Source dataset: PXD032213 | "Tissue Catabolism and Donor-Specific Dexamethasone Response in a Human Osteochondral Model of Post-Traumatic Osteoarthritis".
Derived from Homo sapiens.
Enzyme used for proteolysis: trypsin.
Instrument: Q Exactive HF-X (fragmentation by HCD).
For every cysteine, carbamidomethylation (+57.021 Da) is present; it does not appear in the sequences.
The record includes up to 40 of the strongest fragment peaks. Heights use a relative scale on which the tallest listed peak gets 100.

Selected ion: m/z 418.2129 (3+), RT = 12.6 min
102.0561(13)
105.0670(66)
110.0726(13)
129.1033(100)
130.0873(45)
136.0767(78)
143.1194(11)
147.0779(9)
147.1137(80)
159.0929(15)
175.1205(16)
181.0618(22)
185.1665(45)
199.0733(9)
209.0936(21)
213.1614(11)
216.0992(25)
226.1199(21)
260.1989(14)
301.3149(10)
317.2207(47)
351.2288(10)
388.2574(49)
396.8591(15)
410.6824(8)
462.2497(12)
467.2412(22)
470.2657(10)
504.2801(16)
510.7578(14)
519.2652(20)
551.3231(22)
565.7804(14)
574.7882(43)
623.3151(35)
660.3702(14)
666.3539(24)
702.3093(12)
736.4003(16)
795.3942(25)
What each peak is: y1 147.1137, y2 260.1989, y3 317.2207, y4 388.2574, y5 551.3231, y6 666.3539, y7 795.3942, y8^2+ 462.2497, y9^2+ 519.2652, b2 216.0992, b6 702.3093, y1-H2O 129.1033, y1-NH3 130.0873, y9-NH3^2+ 510.7578, y10-NH3^2+ 574.7882, b2-NH3 199.0733, imm E 102.0561, imm Y 136.0767
Sequence: SQNKEDYAGLK, firm
Modifications: none
Calculated monoisotopic mass: 1251.6095 Da
Intensity explained: 60%
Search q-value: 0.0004
Protein's organism: Homo sapiens
Observed mass: 1251.617 Da
Order taken from the database: S1-Q2